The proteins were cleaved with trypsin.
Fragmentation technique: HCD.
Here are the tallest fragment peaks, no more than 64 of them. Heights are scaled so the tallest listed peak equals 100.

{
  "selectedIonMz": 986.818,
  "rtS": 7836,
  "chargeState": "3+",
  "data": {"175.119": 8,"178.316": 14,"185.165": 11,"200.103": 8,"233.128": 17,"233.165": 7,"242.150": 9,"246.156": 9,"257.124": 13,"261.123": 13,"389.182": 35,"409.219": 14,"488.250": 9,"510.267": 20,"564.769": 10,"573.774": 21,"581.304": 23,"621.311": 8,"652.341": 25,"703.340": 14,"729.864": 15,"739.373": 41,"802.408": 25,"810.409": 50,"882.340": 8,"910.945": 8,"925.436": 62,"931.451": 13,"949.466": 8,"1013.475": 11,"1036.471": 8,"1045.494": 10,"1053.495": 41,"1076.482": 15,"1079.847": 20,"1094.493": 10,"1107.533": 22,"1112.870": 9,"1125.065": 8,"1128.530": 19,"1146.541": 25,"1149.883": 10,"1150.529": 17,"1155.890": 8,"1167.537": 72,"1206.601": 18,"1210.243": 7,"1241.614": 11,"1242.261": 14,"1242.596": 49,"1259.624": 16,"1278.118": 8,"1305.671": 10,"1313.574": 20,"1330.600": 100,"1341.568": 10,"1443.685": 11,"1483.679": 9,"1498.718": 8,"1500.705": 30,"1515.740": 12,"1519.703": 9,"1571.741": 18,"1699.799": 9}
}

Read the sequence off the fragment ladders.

A precursor at m/z 986.818 with charge 3+ means a neutral mass of 2957.432 Da.

Starting from water plus a proton (19.018), the y series reads from the C-terminus:
y1 175.119: +156.101 = R
y2 246.156: +71.037 = A
y3 409.219: +163.063 = Y
y4 510.267: +101.048 = T
y5 581.304: +71.037 = A
y6 652.341: +71.037 = A
y7 739.373: +87.032 = S
y8 810.409: +71.036 = A
y9 925.436: +115.027 = D
y10 1053.495: +128.059 = Q
y11 1167.537: +114.042 = N
y12 1330.600: +163.063 = Y
y13 1443.685: +113.085 = L/I
y14 1500.705: +57.020 = G
y15 1571.741: +71.036 = A
y16 1699.799: +128.058 = Q
Difference between MH+ and the last y ion: 1258.64 = a gap, not read here

Reading from the N-terminal end, the b series starts at a proton (1.007):
b 703.340: +702.333 = a gap, not read here
b 802.408: +99.068 = V
b 931.451: +129.043 = E
b 1045.494: +114.043 = N
b 1146.541: +101.047 = T
b 1259.624: +113.083 = L/I
b 1515.740: +256.116 = tentatively Q + Q

From these steps alone: <gap 702.333>VENTLQAGLYNQDASAATYAR. L = Leu or Ile.

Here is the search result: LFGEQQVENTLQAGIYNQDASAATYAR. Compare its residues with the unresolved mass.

702.333 Da is LFGEQQ, whose residues add up to 702.334.
The whole peptide comes to 2957.416 Da, against 2957.432 measured.

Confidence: firm
Interpreted peaks: 1330.600 -> y12, 1167.537 -> y11, 925.436 -> y9, 810.409 -> y8, 1242.596 -> b11-NH3, 1053.495 -> y10, 739.373 -> y7, 1500.705 -> y14, 1146.541 -> b10, 652.341 -> y6, 802.408 -> b7, 581.304 -> y5, 1313.574 -> y12-NH3, 510.267 -> y4, 1571.741 -> y15, 1259.624 -> b11, 409.219 -> y3, 703.340 -> b6, 931.451 -> b8, 257.124 -> internal QQ, 1515.740 -> b14, 1443.685 -> y13, 1241.614 -> b11-H2O, 1045.494 -> b9, 1699.799 -> y16, 242.150 -> internal LQ, 246.156 -> y2, 1483.679 -> y14-NH3, 1036.471 -> y10-NH3, 175.119 -> y1, 1498.718 -> b14-NH3, 200.103 -> internal QA, 233.165 -> a2